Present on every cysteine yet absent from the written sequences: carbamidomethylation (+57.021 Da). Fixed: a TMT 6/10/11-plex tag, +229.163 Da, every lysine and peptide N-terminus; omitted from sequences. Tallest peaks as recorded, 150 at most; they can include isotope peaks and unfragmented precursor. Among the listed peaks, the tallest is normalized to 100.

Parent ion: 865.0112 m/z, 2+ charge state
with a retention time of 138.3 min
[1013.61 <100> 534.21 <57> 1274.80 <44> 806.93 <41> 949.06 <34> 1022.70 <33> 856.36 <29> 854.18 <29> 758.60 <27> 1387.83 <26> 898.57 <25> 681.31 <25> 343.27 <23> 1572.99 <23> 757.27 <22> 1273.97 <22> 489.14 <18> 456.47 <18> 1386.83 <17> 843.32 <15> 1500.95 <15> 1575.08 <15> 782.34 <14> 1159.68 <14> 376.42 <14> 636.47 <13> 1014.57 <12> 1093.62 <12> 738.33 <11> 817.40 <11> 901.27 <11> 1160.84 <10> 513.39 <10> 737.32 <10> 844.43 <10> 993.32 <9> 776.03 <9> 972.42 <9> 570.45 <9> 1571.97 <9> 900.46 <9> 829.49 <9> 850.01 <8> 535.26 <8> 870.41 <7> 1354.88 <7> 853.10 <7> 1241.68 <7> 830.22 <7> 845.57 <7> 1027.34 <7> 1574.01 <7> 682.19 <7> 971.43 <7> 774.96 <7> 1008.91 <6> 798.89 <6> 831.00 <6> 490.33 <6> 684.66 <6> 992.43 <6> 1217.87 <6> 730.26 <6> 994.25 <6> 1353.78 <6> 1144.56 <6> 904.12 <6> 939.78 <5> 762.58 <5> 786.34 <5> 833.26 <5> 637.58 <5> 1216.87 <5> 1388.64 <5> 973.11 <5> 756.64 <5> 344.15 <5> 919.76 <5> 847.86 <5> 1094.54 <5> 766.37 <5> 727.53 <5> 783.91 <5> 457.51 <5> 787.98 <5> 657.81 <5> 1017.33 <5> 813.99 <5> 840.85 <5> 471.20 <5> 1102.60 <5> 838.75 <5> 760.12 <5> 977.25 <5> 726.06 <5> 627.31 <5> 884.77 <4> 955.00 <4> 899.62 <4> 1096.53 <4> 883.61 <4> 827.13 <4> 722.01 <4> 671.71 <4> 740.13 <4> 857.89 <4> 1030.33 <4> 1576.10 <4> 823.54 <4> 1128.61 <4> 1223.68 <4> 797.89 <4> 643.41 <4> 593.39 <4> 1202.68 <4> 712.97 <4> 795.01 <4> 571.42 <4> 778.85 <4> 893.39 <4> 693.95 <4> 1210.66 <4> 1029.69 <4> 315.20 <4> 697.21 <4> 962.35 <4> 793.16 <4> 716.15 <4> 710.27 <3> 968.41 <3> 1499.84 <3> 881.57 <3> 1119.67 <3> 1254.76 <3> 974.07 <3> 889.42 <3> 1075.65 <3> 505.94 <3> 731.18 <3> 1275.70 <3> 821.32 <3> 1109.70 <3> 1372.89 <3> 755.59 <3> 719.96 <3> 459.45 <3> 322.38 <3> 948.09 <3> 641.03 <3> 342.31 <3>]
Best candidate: LIGGGMAYTFLK
Est. probability: 0.99
Modifications: only the fixed ones; Theoretical neutral mass: 1728.0050 Da; Error: +1.6 ppm; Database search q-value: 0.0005; From protein: Phosphoglycerate kinase (PGK, A0SNX2); Residues: 218-229
Matched peaks:
b1 343.27
y1 376.42
b2 456.47
b2 isotope 457.51
b3 513.39
b4 570.45
b4 isotope 571.42
y3 636.47
y4 737.32
b6 758.60
b7 829.49
p-H2O++ 856.36
y5-NH3 883.61
y5 900.46
b9-H2O 1075.65
b9 1093.62
b9 isotope 1094.54
y8 1159.68
y8 isotope 1160.84
y9 1216.87
y10 1273.97
b11 1353.78
y11 1386.83

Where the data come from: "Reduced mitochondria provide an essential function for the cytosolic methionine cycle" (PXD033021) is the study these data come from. The sample was prepared from Paratrimastix pyriformis. Recorded for this sample: material: cells; tmt channels: differential centrifugation subcellular fractions (LOPIT). Enzyme: trypsin. Fragmentation by CID; spectra measured on Orbitrap Fusion. The fragment scans are low resolution (about ±0.5 m/z).